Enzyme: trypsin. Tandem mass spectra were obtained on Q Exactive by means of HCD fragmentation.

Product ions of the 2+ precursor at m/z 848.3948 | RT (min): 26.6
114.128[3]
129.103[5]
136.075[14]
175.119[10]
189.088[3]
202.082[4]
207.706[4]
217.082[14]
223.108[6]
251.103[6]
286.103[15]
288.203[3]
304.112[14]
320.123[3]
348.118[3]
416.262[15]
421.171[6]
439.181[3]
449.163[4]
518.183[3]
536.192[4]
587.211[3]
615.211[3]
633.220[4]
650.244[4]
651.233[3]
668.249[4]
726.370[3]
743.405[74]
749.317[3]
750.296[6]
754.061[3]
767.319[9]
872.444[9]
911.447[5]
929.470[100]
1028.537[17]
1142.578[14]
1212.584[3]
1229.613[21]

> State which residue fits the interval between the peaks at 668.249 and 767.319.
The gap comes to 99.070. The residue that fits is valine (V), residue mass 99.068.

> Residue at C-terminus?
Arginine (R).

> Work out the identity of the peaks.
175.119: y1 +R | 288.203: y2 +L | 416.262: y4 +GA | 743.405: y7 +PTE | 872.444: y8 +E | 929.470: y9 +G | 1028.537: y10 +V | 1142.578: y11 +N | 1229.613: y12 +S | 217.082: b2 +TD | 304.112: b3 +S | 668.249: b6 +YSN | 767.319: b7 +V | 1212.584: y12-NH3 | 286.103: b3-H2O | 449.163: b4-H2O | 650.244: b6-H2O | 749.317: b7-H2O | 750.296: b7-NH3 | 189.088: a2 | 202.082: internal-SN | 223.108: internal-SY-CO | 251.103: internal-SY | 136.075: imm. Y

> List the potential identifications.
{"TDSYSNVGEPTEGALR": "firm"}

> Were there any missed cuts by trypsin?
Zero.

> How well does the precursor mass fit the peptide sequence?
Error +0.2 ppm vs. calculated m/z 848.3947.

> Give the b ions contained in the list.
b2, b3, b6 and b7.

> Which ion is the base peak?
m/z 929.470 = y9; the last 9 residues (GEPTEGALR), charge 1+.